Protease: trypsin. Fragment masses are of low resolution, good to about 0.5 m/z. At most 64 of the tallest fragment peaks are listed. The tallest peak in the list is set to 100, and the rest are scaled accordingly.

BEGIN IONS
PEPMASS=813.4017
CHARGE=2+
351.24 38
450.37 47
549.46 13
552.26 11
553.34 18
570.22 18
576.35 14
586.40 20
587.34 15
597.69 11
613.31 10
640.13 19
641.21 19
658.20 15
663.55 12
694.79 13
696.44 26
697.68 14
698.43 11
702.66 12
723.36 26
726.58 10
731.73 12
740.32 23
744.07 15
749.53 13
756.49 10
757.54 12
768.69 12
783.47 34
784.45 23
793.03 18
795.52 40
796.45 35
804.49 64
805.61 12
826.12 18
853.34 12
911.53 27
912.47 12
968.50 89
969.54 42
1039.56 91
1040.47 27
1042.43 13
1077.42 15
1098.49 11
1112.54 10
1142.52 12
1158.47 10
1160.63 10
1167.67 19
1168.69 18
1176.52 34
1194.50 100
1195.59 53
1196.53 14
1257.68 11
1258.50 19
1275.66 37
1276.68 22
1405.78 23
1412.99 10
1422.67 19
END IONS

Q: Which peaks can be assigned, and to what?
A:
y3 +FGK 351.24
y4 +V 450.37
y5 +V 549.46
y6 +F 696.44
y7 +S 783.47
y8 +Q 911.53
y9 +G 968.50
y10 +A 1039.56
y11 +Q 1167.67
y14^2+ +SEN 749.53
b7 658.20
b11 1077.42
b12 +V 1176.52
b13 +V 1275.66
b14 +F 1422.67
b6-NH3 570.22
b7-NH3 641.21
b12-H2O 1158.47
b13-H2O 1257.68
p-H2O^2+ 804.49
y8 iso1 912.47
y9 iso1 969.54
y10 iso1 1040.47
y11 iso1 1168.69
b13 iso1 1276.68

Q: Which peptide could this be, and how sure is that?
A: AGSENQAGQSFVVFGK - 99%